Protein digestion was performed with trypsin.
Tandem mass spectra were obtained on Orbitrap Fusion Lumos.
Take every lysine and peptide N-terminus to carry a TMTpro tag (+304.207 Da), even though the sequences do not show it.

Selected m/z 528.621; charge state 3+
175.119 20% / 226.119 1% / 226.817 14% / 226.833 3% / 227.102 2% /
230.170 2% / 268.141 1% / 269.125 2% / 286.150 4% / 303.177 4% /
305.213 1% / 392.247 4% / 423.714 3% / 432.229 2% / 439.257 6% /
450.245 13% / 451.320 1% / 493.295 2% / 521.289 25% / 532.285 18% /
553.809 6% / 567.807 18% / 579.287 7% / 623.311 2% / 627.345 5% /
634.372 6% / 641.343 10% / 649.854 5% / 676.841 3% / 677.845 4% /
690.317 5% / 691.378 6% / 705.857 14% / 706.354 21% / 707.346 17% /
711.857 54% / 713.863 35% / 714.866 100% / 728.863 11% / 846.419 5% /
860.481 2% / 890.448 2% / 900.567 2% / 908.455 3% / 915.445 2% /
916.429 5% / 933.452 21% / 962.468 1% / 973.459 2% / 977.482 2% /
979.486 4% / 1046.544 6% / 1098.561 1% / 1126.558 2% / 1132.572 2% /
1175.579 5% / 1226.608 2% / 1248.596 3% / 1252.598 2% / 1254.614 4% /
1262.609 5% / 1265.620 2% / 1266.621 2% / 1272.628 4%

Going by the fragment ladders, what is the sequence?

Neutral mass 1582.841 Da (precursor m/z 528.621, 3+).

y ions: C-terminus first, starting mass water plus a proton (19.018):
y1 175.119: +156.101 = R
y2 303.177: +128.058 = Q
y3 450.245: +147.068 = F
y4 579.287: +129.042 = E
y5 707.346: +128.059 = Q
What is left from the last y ion to MH+: 876.50 = an unread stretch

b ladder, starting at 1.007 for a proton, read from the N-terminus:
b1 392.247: +391.240 = S with the terminal +304.21
b2 521.289: +129.042 = E
b3 634.372: +113.083 = L/I

The complement of y 707.346 lies 243.14 from b 634.372: tentatively R + S, order unknown

Sequence with mass gaps: SEL[243.14]QEFQR. I and L are not distinguished.

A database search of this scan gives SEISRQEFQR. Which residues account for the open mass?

SR accounts for the 243.14 gap (calc. 243.133).
Whole peptide: calculated 1582.839 Da, measured 1582.841.

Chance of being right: 99%
Labelled peaks:
y1	175.119
y2-NH3	286.150
y2	303.177
intact tag	305.213
b1	392.247
y6-NH3^2	423.714
y6^2	432.229
b5^2	439.257
y3	450.245
a2	493.295
b2	521.289
y8^2	532.285
b7^2	567.807
y4	579.287
b3	634.372
b8^2	641.343
y5-NH3	690.317
y5	707.346
y6-NH3	846.419
b5-NH3	860.481
y7-NH3	933.452
y8-NH3	1046.544
y9-NH3	1175.579